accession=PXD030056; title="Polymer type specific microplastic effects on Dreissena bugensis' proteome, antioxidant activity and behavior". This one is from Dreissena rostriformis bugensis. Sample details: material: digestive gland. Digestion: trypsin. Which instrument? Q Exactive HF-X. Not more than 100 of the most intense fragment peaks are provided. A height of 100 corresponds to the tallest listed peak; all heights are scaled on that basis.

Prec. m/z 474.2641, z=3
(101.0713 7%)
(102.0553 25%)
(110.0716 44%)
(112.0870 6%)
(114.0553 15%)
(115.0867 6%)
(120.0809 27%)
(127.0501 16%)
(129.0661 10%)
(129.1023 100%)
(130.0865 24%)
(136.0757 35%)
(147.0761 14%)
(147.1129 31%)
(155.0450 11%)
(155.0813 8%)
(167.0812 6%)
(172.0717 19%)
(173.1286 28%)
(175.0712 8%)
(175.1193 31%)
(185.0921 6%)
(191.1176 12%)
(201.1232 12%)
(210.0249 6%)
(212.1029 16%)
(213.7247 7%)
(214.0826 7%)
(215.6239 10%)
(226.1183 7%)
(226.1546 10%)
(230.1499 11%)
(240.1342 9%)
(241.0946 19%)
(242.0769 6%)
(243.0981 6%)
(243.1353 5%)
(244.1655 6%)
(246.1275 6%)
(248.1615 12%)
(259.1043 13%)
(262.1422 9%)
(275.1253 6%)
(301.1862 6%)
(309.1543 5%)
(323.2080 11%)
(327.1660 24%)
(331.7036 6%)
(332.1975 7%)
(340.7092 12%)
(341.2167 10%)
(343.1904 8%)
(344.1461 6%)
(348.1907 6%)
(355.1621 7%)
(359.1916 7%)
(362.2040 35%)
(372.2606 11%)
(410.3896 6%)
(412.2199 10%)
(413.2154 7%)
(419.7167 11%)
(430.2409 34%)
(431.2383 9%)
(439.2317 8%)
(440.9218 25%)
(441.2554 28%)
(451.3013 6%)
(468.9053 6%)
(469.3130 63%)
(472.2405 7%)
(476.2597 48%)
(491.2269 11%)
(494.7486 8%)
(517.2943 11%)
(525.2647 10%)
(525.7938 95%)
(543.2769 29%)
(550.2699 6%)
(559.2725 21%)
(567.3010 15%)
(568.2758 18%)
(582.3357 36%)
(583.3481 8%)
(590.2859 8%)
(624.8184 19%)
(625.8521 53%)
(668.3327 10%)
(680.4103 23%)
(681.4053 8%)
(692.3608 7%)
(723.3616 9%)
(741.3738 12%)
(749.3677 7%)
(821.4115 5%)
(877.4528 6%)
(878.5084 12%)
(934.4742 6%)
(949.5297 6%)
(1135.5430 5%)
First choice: [Acetyl]-AETKAPTPNPPKK
Posterior probability: 99%
Modifications: acetylation on the N-terminus; Theoretical neutral mass: 1419.7722 Da; Intensity explained: 31%; Bonds covered: 10 of 12; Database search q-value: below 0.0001; Protein: Large ribosomal subunit protein eL33 (DPMN_140198, A0A9D4G7Q7); Residues: 2-14; Neutral mass: 1419.770 Da; Residues whose order the peaks leave open: P6-T7, P11-K12
Peak assignments:
102.0553  Imm-E
114.0553  b1
129.1023  y1-H2O
130.0865  y1-NH3
147.1129  y1
243.0981  b2
301.1862  internal-TKA
309.1543  internal-PNP
323.2080  internal-PPK
332.1975  y6-NH3²⁺
340.7092  y6²⁺
344.1461  b3
359.1916  internal-ETK
372.2606  y3
419.7167  b8²⁺
431.2383  y8-NH3²⁺
451.3013  y4-H2O
469.3130  y4
472.2405  b4
525.2647  b10²⁺
543.2769  b5
583.3481  y5
680.4103  y6
723.3616  b7-H2O
741.3738  b7
821.4115  b8-NH3
878.5084  y8
934.4742  b9-H2O
949.5297  y9